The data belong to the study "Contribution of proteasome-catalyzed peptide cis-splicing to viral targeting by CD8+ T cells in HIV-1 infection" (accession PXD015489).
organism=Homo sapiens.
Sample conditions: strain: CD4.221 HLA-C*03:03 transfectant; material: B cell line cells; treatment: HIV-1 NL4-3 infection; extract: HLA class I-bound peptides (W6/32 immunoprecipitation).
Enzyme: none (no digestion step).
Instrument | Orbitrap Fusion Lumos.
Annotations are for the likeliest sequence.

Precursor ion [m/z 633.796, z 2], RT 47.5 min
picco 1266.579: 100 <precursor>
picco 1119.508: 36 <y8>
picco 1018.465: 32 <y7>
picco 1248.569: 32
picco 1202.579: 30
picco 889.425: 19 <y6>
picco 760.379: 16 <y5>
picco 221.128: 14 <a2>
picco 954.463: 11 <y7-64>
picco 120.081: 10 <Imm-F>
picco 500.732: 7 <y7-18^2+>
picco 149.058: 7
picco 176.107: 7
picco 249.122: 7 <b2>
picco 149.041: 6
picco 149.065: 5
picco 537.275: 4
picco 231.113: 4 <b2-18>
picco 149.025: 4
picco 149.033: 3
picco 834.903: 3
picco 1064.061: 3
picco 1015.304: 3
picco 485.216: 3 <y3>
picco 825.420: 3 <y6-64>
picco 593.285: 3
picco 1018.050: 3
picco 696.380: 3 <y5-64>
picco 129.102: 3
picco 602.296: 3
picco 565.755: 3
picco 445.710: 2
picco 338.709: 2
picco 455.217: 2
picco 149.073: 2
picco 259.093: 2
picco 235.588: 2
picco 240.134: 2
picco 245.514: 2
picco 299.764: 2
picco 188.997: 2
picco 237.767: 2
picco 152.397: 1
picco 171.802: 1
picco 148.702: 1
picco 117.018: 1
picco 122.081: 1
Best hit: FTEEKFRYM(ox) (99%)
Modifications: oxidation on M9; Cleavages seen: 5 of 8; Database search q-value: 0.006; From protein: Exonuclease 1 (EXO1, Q9UQ84); Protein positions: 210-218; Order not fixed by the main ion series: K5-F6, R7-M9